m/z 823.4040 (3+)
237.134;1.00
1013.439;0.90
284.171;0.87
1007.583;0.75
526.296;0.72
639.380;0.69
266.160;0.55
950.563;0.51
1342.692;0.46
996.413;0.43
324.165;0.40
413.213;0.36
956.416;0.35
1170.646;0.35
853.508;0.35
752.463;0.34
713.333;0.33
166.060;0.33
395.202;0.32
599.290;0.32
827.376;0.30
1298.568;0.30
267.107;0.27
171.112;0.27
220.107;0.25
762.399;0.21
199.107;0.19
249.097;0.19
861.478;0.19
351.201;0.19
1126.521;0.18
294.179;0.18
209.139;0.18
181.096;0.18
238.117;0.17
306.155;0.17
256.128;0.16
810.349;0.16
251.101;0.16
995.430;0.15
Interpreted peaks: 284.17 = y2 +HK, 413.21 = y3 +E, 526.30 = y4 +L, 639.38 = y5 +I, 752.46 = y6 +I, 853.51 = y7 +T, 950.56 = y8 +P, 1007.58 = y9 +G, 1170.65 = y10 +Y, 1342.69 = y12 +GD, 237.13 = b2 +VH, 324.17 = b3 +S, 599.29 = b5 +FQ, 713.33 = b6 +N, 827.38 = b7 +N, 956.42 = b8 +E, 1013.44 = b9 +G, 1126.52 = b10 +L, 1298.57 = b12 +GD, 266.16 = y2-H2O, 395.20 = y3-H2O, 306.16 = b3-H2O, 810.35 = b7-NH3, 995.43 = b9-H2O, 996.41 = b9-NH3, 209.14 = a2, 171.11 = internal-GL, 181.10 = internal-PT-H2O, 199.11 = internal-PT, 238.12 = internal-GPT-H2O, 249.10 = internal-EH-H2O, 256.13 = internal-GPT, 267.11 = internal-EH
ID: VHSFQNNEGLGDYGPTIILEHK
Estimated probability: 99%
Modified residues: none
Molecular formula: C110H166N30O35
Calculated monoisotopic mass: 2467.2132 Da
Bonds covered: 17 of 21
Protein match: Peptidase family M23B (Fjoh_2800, A5FG41)
Protein positions: 114-135
Organism: Flavobacterium johnsoniae
Order not shown by the fragments: V1-H2, F4-Q5, G11-D12, H21-K22

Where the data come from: The biological source of the sample is Flavobacterium johnsoniae UW101. Conditions of this sample: strain: UW101; material: soluble fraction; extract: SDS-PAGE gel bands, trypsin digest. Enzyme: trypsin. The experiment used Orbitrap Fusion Lumos as its mass spectrometer.